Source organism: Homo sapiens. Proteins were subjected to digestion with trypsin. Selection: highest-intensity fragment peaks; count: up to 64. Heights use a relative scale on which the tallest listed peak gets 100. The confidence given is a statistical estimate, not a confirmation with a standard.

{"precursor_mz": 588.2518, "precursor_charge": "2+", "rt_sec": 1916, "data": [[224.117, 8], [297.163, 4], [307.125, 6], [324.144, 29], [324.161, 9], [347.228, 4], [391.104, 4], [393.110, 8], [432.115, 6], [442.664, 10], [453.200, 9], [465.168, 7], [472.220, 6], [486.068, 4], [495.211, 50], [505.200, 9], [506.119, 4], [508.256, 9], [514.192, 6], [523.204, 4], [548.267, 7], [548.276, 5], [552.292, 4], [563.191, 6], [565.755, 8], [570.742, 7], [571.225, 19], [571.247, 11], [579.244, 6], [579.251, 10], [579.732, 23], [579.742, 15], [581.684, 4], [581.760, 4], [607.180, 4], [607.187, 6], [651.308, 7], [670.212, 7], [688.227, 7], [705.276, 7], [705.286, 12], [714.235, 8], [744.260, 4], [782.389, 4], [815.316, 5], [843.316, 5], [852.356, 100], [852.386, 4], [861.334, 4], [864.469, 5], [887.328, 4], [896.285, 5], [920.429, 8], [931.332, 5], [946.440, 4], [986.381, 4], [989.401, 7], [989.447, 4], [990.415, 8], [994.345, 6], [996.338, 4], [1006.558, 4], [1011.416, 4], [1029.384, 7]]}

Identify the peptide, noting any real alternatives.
{"WHFY[Phospho]DTVK": "confident, 99%"}

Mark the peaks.
852.356 is y6, 495.211 is y7^2+, 324.144 is b2, 579.732 is precursor-17^2+, 705.286 is y5, 453.200 is b3-18, 714.235 is b4, 989.401 is y7, 1029.384 is b7, 579.244 is precursor-18^2+, 607.180 is int FY[Phospho]DT, 391.104 is int FY[Phospho], 347.228 is y3

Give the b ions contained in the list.
b2, b4 and b7.

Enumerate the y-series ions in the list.
y3, y5, y6 and y7.

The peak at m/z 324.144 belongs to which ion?
Identity of m/z 324.144: b2 - the first 2 residues (WH), charge 1+.